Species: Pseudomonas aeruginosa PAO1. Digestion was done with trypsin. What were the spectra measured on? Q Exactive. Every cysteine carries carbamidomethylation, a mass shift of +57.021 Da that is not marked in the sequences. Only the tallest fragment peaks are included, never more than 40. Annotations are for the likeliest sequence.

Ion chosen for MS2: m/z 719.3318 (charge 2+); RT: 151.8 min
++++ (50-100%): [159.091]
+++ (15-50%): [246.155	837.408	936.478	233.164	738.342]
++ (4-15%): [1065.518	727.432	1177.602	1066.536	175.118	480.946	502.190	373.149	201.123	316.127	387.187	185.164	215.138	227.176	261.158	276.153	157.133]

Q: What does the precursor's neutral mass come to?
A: M = (m/z − 1.00728) × 2 = 1436.649 Da.

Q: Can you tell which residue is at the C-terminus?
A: The residue is arginine (R).

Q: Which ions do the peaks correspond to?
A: 175.118 -> y1 +R; 246.155 -> y2 +A; 738.342 -> y6; 837.408 -> y7 +V; 936.478 -> y8 +V; 1065.518 -> y9 +E; 373.149 -> b3 +DAW; 502.190 -> b4 +E; 201.123 -> VT internal; 316.127 -> WE internal; 159.091 -> imm(W)

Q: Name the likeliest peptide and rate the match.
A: {"DAWEVVTFEDAR": "90%"}

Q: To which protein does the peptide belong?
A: UDP-3-O-acyl-N-acetylglucosamine deacetylase (lpxC, P47205), residues 279 to 290.

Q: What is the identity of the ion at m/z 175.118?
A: Assignment for m/z 175.118: y1, i.e. the last residue (R), charge 1+.

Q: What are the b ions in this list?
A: b3 and b4.